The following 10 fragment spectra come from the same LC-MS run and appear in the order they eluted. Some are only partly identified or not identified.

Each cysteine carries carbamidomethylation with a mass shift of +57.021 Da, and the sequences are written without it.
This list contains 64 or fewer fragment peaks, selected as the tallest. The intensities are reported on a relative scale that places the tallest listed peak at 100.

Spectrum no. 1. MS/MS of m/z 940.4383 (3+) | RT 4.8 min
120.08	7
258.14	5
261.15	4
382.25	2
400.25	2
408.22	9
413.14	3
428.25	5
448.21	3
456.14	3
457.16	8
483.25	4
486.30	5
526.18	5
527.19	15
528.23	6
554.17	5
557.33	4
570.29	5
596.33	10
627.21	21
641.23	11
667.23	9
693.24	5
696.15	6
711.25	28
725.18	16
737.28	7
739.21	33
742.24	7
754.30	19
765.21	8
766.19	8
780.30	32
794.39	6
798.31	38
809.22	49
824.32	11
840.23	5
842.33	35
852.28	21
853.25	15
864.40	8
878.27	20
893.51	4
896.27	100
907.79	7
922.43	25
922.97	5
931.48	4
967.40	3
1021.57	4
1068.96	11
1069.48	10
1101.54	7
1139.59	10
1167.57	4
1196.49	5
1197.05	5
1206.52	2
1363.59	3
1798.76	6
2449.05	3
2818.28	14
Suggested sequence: GLSLGPASPLGAGGSSM(ox)GS(ph)PTFSDALFNK
Certainty: high
Modifications: oxidation on M17 and phosphorylation on S19 | Intensity explained: 11%
Fragment ions: 120.08 (imm(F)), 258.14 (b3), 400.25 (a5), 408.22 (y3), 428.25 (b5), 570.29 (y10²⁺), 794.39 (y7), 893.51 (b10), 907.79 (p-H3PO4³⁺), 1021.57 (b12), 1068.96 (y21²⁺), 1139.59 (y10), 1363.59 (y12), 1798.76 (y17), 2449.05 (y25)

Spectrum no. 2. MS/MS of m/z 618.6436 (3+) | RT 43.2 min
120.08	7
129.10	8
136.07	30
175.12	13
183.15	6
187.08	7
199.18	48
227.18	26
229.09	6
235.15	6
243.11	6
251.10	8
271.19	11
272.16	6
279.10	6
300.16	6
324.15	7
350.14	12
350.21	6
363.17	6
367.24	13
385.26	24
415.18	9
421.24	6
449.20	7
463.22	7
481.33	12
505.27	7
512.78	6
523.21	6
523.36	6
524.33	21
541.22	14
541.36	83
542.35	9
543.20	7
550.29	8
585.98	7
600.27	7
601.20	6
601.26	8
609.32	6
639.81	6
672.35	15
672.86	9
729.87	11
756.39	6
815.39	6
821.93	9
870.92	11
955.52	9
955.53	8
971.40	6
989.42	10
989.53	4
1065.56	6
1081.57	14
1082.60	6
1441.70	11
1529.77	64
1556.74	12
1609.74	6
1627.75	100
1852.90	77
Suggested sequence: IIADYVGS(ph)PTTDPLRR
Certainty: high
Modifications: phosphorylation on S8 | Intensity explained: 59%
Fragment ions: 136.07 (imm(Y)), 175.12 (y1), 199.18 (a2), 227.18 (b2), 251.10 (int. DY-CO), 279.10 (int. DY), 300.16 (int. IAD), 350.14 (int. ADY), 367.24 (int. PLR), 415.18 (int. PTTD), 449.20 (int. ADYV), 463.22 (int. IADY), 512.78 (y9-H3PO4²⁺), 524.33 (y4-NH3), 541.36 (y4), 639.81 (y11²⁺), 672.35 (y12-H3PO4²⁺), 729.87 (y13-H3PO4²⁺), 821.93 (y15-H3PO4²⁺), 870.92 (y15²⁺), 955.53 (y8), 1081.57 (y10-H3PO4), 1529.77 (y14-H3PO4), 1609.74 (y14-H2O), 1627.75 (y14)

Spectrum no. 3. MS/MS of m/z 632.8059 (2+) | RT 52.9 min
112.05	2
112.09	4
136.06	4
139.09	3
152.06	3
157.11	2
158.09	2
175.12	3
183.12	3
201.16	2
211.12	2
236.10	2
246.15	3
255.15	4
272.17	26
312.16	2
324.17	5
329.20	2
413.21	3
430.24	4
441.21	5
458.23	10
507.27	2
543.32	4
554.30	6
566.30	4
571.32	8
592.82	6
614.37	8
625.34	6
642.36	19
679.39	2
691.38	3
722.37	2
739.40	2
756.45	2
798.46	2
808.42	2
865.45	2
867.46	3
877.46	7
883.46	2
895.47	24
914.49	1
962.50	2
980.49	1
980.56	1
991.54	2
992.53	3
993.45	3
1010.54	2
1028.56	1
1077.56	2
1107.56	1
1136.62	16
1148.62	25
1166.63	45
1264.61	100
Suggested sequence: RATELAPSS(ph)PR
Certainty: high
Not ruled out: RATELAPS(ph)SPR - very low
The site of the modification is ambiguous.
Modifications: phosphorylation on S9 | Intensity explained: 57%
Fragment ions for the leading candidate: 112.09 (imm(R-NH3)), 157.11 (y1-H2O), 175.12 (y1), 211.12 (b2-NH3), 255.15 (y2-NH3), 272.17 (y2), 312.16 (b3-NH3), 329.20 (b3), 430.24 (a4), 441.21 (b4-NH3), 458.23 (b4), 554.30 (b5-NH3), 571.32 (b5), 625.34 (b6-NH3), 642.36 (b6), 722.37 (b7-NH3), 739.40 (b7), 808.42 (b8-H2O), 895.47 (b9-H3PO4), 992.53 (b10-H3PO4), 993.45 (b9), 1010.54 (y10-H3PO4), 1264.61 (p)

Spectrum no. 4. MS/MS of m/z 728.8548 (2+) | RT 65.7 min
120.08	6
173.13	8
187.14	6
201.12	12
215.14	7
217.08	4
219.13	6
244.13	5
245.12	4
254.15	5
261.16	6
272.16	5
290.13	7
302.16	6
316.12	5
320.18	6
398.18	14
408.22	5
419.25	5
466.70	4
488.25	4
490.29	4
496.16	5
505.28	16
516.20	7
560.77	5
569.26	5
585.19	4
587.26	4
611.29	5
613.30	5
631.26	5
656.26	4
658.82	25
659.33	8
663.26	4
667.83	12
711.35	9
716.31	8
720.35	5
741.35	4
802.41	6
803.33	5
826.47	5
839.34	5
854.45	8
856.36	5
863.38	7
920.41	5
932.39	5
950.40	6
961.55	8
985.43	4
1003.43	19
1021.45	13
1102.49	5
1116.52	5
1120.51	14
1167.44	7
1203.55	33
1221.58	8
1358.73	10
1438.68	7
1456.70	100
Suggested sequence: DRGS(ph)PVFLPFGGK
Certainty: high
Modifications: phosphorylation on S4 | Intensity explained: 33%
Fragment ions: 120.08 (imm(F)), 244.13 (y3-NH3), 261.16 (y3), 398.18 (b4-H3PO4), 408.22 (y4), 488.25 (y5-NH3), 496.16 (b4), 505.28 (y5), 720.35 (p-NH3²⁺), 839.34 (b7), 854.45 (b8-H3PO4), 961.55 (y9), 1456.70 (p)

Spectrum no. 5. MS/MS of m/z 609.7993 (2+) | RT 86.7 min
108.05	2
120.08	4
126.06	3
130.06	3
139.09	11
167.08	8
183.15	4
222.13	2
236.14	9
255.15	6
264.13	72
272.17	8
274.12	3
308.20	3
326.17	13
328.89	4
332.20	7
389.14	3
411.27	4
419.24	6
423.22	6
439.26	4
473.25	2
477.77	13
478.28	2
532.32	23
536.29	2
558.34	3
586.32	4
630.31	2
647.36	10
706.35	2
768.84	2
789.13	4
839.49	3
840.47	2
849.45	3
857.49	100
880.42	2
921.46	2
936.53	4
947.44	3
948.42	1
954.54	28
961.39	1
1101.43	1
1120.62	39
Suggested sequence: S(ph)PPPIDLFPR
Certainty: very high
Modifications: phosphorylation on S1 | Intensity explained: 71%
Fragment ions: 120.08 (imm(F)), 167.08 (b2-H3PO4), 255.15 (y2-NH3), 264.13 (b3-H3PO4), 272.17 (y2), 326.17 (int. PID), 419.24 (y3), 439.26 (int. PIDL), 477.77 (y8²⁺), 532.32 (y4), 586.32 (int. PIDLF), 647.36 (y5), 839.49 (y7-H2O), 840.47 (y7-NH3), 849.45 (b8-H3PO4), 857.49 (y7), 936.53 (y8-H2O), 947.44 (b8), 954.54 (y8)

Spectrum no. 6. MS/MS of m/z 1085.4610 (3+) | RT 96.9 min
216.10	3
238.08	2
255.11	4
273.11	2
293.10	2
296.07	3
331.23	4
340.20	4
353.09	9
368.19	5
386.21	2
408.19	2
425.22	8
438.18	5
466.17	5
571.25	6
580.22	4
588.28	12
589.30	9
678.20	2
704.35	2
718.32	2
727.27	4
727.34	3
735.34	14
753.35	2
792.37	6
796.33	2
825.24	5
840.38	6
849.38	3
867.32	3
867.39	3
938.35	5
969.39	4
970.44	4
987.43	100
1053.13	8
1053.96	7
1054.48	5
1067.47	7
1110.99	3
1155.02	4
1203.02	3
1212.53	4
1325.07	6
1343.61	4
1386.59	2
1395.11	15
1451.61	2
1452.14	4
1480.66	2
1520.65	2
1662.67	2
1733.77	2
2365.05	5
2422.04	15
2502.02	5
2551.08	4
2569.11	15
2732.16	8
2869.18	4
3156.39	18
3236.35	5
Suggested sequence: S(ph)QGLGYFGGSNPFEAATM(ox)GSTHEQDEEALK
Certainty: high
Modifications: phosphorylation on S1 and oxidation on M18 | Intensity explained: 40%
Fragment ions: 255.11 (b3-H3PO4), 296.07 (b2), 331.23 (y3), 353.09 (b3), 368.19 (b4-H3PO4), 408.19 (y7-NH3²⁺), 425.22 (b5-H3PO4), 438.18 (a4), 466.17 (b4), 588.28 (b6-H3PO4), 704.35 (y6), 735.34 (b7-H3PO4), 792.37 (b8-H3PO4), 849.38 (b9-H3PO4), 867.39 (y16²⁺), 1053.96 (y19²⁺), 1110.99 (y20²⁺), 1203.02 (y23-NH3²⁺), 1343.61 (y12), 1386.59 (y26-NH3²⁺), 1395.11 (y26²⁺), 1733.77 (y16), 2365.05 (y22), 2422.04 (y23), 2551.08 (y24-H2O), 2569.11 (y24), 2732.16 (y25)

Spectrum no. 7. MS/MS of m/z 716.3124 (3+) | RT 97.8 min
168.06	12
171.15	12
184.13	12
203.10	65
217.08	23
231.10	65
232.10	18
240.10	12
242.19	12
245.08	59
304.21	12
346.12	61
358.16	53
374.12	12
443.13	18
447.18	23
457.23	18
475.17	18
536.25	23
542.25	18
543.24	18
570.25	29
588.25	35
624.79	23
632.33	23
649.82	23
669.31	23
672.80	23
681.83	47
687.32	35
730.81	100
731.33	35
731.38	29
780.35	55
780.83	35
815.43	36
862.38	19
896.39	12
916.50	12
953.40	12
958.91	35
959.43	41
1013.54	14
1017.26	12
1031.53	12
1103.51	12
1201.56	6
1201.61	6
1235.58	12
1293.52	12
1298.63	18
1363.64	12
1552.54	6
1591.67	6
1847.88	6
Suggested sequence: TEDEIVPSM(ox)DTQES(ph)SVKR
Certainty: low
Not ruled out: TEDEIVPSM(ox)DTQESS(ph)VKR - very low
The site of the modification is ambiguous.
Fragment ions for the leading candidate: 203.10 (a2), 231.10 (b2), 232.10 (b2 iso1), 245.08 (int. ED), 346.12 (b3), 358.16 (int. DEI), 374.12 (int. EDE), 447.18 (a4), 475.17 (b4), 570.25 (b5-H2O), 588.25 (b5), 669.31 (b6-H2O), 681.83 (y12-H3PO4²⁺), 687.32 (b6), 730.81 (y12²⁺), 780.35 (y13²⁺), 815.43 (y7-H3PO4), 896.39 (y7-NH3), 916.50 (y8-H3PO4), 1031.53 (y9-H3PO4)

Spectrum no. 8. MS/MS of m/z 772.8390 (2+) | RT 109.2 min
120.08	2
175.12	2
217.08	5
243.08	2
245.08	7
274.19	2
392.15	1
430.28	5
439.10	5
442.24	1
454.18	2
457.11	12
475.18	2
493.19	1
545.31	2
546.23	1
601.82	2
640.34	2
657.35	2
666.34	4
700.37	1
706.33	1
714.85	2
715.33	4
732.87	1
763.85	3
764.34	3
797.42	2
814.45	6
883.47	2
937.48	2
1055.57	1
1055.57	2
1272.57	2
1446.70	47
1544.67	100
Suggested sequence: DEFTAS(ph)PTADVRR
Certainty: very high
Modifications: phosphorylation on S6 | Intensity explained: 67%
Fragment ions: 120.08 (imm(F)), 175.12 (y1), 217.08 (a2), 245.08 (b2), 392.15 (b3), 430.28 (y3), 442.24 (y8-H3PO4²⁺), 475.18 (b4-H2O), 493.19 (b4), 545.31 (y4), 546.23 (b5-H2O), 601.82 (y11-H3PO4²⁺), 640.34 (int. PTADVR), 666.34 (y12-H3PO4²⁺), 700.37 (y6-NH3), 706.33 (y12-H2O²⁺), 715.33 (y12²⁺), 763.85 (p-H2O²⁺), 764.34 (p-NH3²⁺), 797.42 (y7-NH3), 814.45 (y7), 883.47 (y8-H3PO4), 1055.57 (y10-H3PO4), 1272.57 (b12-H3PO4), 1544.67 (p)

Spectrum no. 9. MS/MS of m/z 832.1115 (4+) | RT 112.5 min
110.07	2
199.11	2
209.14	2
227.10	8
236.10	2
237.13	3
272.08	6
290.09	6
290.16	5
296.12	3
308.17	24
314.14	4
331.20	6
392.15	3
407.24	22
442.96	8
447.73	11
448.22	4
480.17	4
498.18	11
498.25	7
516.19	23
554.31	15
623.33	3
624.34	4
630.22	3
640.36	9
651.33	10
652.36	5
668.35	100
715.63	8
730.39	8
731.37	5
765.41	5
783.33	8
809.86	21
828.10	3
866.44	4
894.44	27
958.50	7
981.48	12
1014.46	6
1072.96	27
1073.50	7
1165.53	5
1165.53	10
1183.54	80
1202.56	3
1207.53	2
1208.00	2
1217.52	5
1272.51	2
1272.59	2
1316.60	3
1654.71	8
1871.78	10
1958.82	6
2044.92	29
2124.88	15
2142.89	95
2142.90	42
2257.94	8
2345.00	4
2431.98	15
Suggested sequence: AVHVFNPESSDPSSSNQQNEDEVSSRS(ph)PSK
Certainty: moderate
Not ruled out: AVHVFNPESSDPSSSNQQNEDEVSS(ph)RSPSK - very low; AVHVFNPESSDPSSSNQQNEDEVS(ph)SRSPSK - very low
The site of the modification is ambiguous.
Fragment ions for the leading candidate: 110.07 (imm(H)), 199.11 (int. PE-CO), 227.10 (int. PE), 290.16 (b3-H2O), 308.17 (b3), 314.14 (int. PES), 331.20 (y3), 407.24 (b4), 447.73 (b8²⁺), 498.25 (int. HVFN), 516.19 (int. PESSD), 554.31 (b5), 640.36 (a6), 651.33 (b6-NH3), 668.35 (b6), 730.39 (y7-H3PO4), 765.41 (b7), 894.44 (b8), 958.50 (y9-H3PO4), 981.48 (b9), 1165.53 (b11-H2O), 1183.54 (b11), 1202.56 (y11-H3PO4), 1208.00 (y22-NH3²⁺), 1272.51 (y23-NH3²⁺), 1316.60 (y12-H3PO4), 1871.78 (y16), 1958.82 (y17), 2044.92 (y19-H3PO4), 2124.88 (y19-H2O), 2142.89 (y19), 2257.94 (y20), 2431.98 (y22)

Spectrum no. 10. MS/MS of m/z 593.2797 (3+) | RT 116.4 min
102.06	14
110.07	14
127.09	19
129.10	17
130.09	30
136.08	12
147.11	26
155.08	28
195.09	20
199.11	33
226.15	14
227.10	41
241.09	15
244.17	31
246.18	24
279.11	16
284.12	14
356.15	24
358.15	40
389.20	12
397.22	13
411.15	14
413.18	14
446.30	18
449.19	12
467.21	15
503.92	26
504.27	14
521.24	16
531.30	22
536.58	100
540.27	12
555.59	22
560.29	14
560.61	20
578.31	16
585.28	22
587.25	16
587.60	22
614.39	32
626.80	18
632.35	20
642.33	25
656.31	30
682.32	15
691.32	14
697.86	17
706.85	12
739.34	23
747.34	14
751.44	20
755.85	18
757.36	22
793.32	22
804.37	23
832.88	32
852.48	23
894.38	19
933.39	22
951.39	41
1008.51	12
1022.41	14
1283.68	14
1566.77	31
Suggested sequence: LGPEESSGATHVS(ph)TVVK
Certainty: high
Modifications: phosphorylation on S13 | Intensity explained: 41%
Fragment ions: 102.06 (imm(E)), 110.07 (imm(H)), 130.09 (y1-NH3), 147.11 (y1), 246.18 (y2), 284.12 (int. GPE), 356.15 (int. PEE), 397.22 (b4), 446.30 (y4), 536.58 (y15³⁺), 614.39 (y6-H3PO4), 626.80 (y12²⁺), 642.33 (y13-H3PO4²⁺), 682.32 (y13-H2O²⁺), 691.32 (y13²⁺), 706.85 (y14-H3PO4²⁺), 747.34 (y14-NH3²⁺), 751.44 (y7-H3PO4), 755.85 (y14²⁺), 804.37 (y15²⁺), 832.88 (y16²⁺), 852.48 (y8-H3PO4), 1283.68 (y13-H3PO4), 1566.77 (y16-H3PO4)

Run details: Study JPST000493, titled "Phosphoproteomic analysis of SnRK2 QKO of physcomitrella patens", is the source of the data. Phosphopeptide analysis by LC-MS/MS on a TripleTOF 5600; identification with Mascot and label-free quantification with Skyline. Experimental condition: organism: Physcomitrella patens. Digest: trypsin. Instrument = TripleTOF 5600.